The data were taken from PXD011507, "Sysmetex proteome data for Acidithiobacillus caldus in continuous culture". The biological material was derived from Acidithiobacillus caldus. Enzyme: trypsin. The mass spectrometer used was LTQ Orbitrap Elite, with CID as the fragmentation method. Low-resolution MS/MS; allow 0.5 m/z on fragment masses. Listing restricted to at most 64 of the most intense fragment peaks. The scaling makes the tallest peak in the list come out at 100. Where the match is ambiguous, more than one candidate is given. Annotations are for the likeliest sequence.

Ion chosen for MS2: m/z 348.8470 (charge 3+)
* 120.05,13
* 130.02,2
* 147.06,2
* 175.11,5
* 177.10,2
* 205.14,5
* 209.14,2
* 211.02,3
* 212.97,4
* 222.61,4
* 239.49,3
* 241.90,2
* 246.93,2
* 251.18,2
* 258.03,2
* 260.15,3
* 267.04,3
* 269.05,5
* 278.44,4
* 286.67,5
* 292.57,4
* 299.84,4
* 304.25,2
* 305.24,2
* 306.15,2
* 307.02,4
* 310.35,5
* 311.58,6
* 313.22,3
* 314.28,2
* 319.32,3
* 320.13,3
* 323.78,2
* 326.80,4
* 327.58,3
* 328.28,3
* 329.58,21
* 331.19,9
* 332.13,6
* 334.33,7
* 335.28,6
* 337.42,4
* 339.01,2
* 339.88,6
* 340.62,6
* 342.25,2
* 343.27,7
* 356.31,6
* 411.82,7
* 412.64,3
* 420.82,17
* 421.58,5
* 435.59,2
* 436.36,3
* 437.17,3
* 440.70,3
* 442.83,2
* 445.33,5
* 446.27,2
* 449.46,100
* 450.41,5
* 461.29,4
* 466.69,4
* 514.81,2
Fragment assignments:
175.11 y1 +R
461.29 y4 +AQS
420.82 y7 2+ +ELH
449.46 y8 2+ +G
205.14 b2 +FG
120.05 immonium F
Candidate: FGELHAQSR, very high
Modifications: none; Mass error: +4.1 ppm; Explained intensity: 38%; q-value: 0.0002; Source protein: Alpha-glucan phosphorylase (BAE27_13410, A0A1E7YJX5); Species: Acidithiobacillus caldus; Order not shown by the fragments: E3-H5, A6-S8